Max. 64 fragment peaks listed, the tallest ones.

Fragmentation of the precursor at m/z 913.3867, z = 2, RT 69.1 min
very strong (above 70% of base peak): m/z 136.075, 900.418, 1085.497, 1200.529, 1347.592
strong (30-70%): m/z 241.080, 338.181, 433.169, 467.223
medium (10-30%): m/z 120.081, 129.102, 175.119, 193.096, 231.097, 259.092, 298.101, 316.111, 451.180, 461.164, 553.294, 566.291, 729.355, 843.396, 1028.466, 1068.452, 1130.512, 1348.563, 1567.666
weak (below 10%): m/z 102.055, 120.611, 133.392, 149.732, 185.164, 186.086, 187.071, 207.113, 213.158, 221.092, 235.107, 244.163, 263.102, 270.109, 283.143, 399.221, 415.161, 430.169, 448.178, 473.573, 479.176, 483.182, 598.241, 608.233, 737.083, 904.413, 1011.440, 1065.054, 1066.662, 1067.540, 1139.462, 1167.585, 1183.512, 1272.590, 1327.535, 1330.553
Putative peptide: EEGYFDGQGNYVEYR
Probability correct: 99%
Competing matches: none
Mods: none
Elemental formula: C81H108N20O29
Mass error: -0.1 ppm
Matched intensity: 75%
Backbone bonds with an ion: 12 of 14
Neutral mass: 1824.759 Da
Assigned peaks: 102.055 [a1], 120.081 [imm F], 136.075 [imm Y], 175.119 [y1], 186.086 [GQ internal], 187.071 [EG internal], 193.096 [GY-CO internal], 221.092 [GY internal], 231.097 [a2], 235.107 [FD-CO internal], 241.080 [b2-H2O], 259.092 [b2], 263.102 [FD internal], 298.101 [b3-H2O], 316.111 [b3], 338.181 [y2], 448.178 [FDGQ internal], 451.180 [a4], 461.164 [b4-H2O], 467.223 [y3], 479.176 [b4], 566.291 [y4], 608.233 [b5-H2O], 729.355 [y5], 843.396 [y6], 900.418 [y7], 1011.440 [y8-NH3], 1085.497 [y9], 1200.529 [y10], 1347.592 [y11], 1567.666 [y13]

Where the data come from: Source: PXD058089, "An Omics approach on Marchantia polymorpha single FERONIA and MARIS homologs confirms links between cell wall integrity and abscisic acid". The material is from Marchantia polymorpha. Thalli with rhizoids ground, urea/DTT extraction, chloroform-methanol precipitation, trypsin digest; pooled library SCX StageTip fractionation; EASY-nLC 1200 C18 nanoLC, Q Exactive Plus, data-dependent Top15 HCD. Experimental condition: run type: fraction series; material: thallus with rhizoids; pooled conditions: Tak-1, Tak-2, Mpfer-1, Mpmri-1; extract: strong cation exchange fractionation; fraction: SCX fraction 5. Proteins were cut into peptides with trypsin. MS/MS on Q Exactive Plus, fragmentation by HCD.